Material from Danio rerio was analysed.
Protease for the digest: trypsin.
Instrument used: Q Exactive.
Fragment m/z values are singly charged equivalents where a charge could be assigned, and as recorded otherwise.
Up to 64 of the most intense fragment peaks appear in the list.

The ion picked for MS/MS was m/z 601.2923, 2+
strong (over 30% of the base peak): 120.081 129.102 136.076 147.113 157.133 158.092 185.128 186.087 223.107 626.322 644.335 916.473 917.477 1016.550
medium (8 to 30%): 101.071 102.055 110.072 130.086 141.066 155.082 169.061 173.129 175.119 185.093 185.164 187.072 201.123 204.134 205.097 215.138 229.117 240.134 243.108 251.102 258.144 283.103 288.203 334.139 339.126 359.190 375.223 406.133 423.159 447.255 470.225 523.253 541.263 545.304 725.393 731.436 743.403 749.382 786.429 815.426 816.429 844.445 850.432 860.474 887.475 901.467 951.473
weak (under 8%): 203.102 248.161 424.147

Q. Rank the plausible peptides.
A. SYTTGLEM(+15.99)VGK
Confidence: confident, 99%
Competing matches: -

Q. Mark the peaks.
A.
* 223.11 = a2+
* 129.10 = y1-H2O+
* 147.11 = y1+
* 136.08 = immonium Y
* 102.06 = immonium E
* 251.10 = b2+
* 130.09 = y1-NH3+
* 749.38 = y7+
* 951.47 = y9+
* 850.43 = y8+
* 204.13 = y2+
* 334.14 = b3-H2O+
* 887.48 = y9-CH4SO+
* 786.43 = y8-CH4SO+

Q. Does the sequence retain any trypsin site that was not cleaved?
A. No missed sites.